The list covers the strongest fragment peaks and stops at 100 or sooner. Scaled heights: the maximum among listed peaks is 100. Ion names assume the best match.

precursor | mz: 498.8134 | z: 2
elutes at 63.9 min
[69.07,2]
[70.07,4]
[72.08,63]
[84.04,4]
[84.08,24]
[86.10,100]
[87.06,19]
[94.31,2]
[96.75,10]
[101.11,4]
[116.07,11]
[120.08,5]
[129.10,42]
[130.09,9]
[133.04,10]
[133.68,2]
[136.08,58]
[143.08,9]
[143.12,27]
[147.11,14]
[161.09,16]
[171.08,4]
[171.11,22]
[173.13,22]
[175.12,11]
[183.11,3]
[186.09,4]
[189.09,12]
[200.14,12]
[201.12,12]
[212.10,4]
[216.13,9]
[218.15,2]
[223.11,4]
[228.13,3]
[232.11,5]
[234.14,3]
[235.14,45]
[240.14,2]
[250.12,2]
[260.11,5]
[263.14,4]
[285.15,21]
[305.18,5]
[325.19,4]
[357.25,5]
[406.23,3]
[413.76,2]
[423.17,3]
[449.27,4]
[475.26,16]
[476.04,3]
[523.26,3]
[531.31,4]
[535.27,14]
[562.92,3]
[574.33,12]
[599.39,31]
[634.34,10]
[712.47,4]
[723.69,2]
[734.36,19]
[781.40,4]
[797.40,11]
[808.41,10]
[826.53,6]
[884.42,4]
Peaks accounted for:
147.11  y1 +K
599.39  y5
712.47  y6 +L
826.53  y7 +N
413.76  y7²⁺
449.27  y8²⁺ +A
171.11  b2 +VA
285.15  b3 +N
129.10  y1-H2O
130.09  y1-NH3
143.12  a2
325.19  internal-NLP
70.07  imm. P
72.08  imm. V
84.08  imm. K-NH3
86.10  imm. L/I
87.06  imm. N
101.11  imm. K
Call: VANLPNIKK, probability 98%
Modified residues: none | Formula: C45H81N13O12 | Theoretical neutral mass: 995.6128 Da | Cleavages seen: 5 of 8 | From protein: glutathione transferase (TRIADDRAFT_30702, B3S7H9) | Location: 157-165
Further peaks fit a co-eluting peptide: ISYVETSAK (2+, m/z 499.26): b2 201.12, y2 218.15, y3 305.18, y4 406.23, y5 535.27, y6 634.34, y7 797.40

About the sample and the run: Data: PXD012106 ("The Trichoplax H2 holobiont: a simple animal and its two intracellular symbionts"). Taxonomy: Trichoplax sp. H2. Conditions of this sample: material: whole animals. Digestion enzyme: trypsin. Instrument used: Q Exactive. Fragmentation used: HCD.